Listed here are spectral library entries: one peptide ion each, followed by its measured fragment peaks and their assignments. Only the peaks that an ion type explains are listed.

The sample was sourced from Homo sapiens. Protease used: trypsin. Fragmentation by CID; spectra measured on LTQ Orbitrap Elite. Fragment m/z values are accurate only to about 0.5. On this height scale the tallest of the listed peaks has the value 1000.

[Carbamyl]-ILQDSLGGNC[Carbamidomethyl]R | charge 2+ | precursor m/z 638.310
BEGIN PEAKS
- 560.4, 1000 (y10^2)
- 563.2, 568 (y5)
- 695.4, 285 (b6-H2O)
- 506.2, 277 (y4)
- 676.3, 242 (y6)
- 770.4, 234 (b7)
- 564.4, 212 (y5 M+1)
- 713.4, 205 (b6)
- 763.3, 160 (y7)
- 582.3, 121 (b5-H2O)
- 878.4, 116 (y8)
- 714.5, 115 (b6 M+1)
- 270.1, 106 (b2)
- 449.1, 98 (y3)
END PEAKS
Reliability: 85%

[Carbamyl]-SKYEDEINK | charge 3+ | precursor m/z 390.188
BEGIN PEAKS
- 261.1, 1000 (y2)
- 333.6, 766 (b5^2)
- 503.2, 561 (y4)
- 309.5, 500 (y5^2)
- 129.0, 360 (y1-H2O)
- 276.1, 336 (b4^2)
- 454.8, 310 (b7^2)
- 618.2, 304 (y5)
- 422.1, 212 (b3)
- 252.2, 190 (y4^2)
- 147.1, 182 (y1)
- 666.3, 115 (b5)
- 504.2, 101 (y4 M+1)
- 551.3, 94 (b4)
END PEAKS
Reliability: 85%